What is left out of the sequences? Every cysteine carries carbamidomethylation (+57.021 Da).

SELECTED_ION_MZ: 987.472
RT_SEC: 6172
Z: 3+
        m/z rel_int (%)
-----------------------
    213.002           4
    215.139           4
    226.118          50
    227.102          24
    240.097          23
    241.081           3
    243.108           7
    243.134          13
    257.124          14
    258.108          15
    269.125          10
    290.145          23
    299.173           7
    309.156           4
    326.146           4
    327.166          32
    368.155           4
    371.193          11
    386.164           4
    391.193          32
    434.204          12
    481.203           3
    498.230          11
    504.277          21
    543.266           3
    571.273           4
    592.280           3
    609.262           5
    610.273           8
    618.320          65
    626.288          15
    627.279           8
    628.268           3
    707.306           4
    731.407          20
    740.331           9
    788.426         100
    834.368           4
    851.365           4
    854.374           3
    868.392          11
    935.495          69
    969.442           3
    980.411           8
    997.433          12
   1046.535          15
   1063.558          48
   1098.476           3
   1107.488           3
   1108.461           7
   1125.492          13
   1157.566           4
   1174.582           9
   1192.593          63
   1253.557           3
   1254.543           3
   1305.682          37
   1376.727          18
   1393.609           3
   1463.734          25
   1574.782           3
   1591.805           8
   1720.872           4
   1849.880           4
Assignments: 290.145 y2 +DR, 391.193 y3 +T, 504.277 y4 +L, 618.320 y5 +N, 731.407 y6 +I, 788.426 y7 +G, 935.495 y8 +F, 1063.558 y9 +Q, 1192.593 y10 +E, 1305.682 y11 +L, 1376.727 y12 +A, 1463.734 y13 +S, 1591.805 y14 +Q, 571.273 b5, 1046.535 y9-17, 1174.582 y10-18, 1574.782 y14-17, 227.102 b2-18, 215.139 int(LT), 226.118 int(PQ), 240.097 int(QE-18), 243.108 int(NQ), 243.134 int(LE), 257.124 int(QQ), 258.108 int(QE), 309.156 int(TPQ-18), 327.166 int(TPQ), 368.155 int(QEQ-18), 371.193 int(LEQ), 386.164 int(QEQ), 498.230 int(PQTGN), 626.288 int(PQTGNQ)
Shortlist:
  (ac)-TTPQTGNQNQEQQSALEQFGINLTDR: 99%
Chemical formula: C122H194N38O48
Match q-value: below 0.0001
Neutral mass: 2959.394 Da
Order not fixed by the main ion series: T1-T5, G6-Q12, D25-R26

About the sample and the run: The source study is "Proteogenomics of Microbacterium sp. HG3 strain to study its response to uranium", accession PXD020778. The biological source of the sample is Microbacterium sp. Experimental condition: strain: HG3. Proteins were subjected to digestion with trypsin. The spectra were recorded on Q Exactive HF.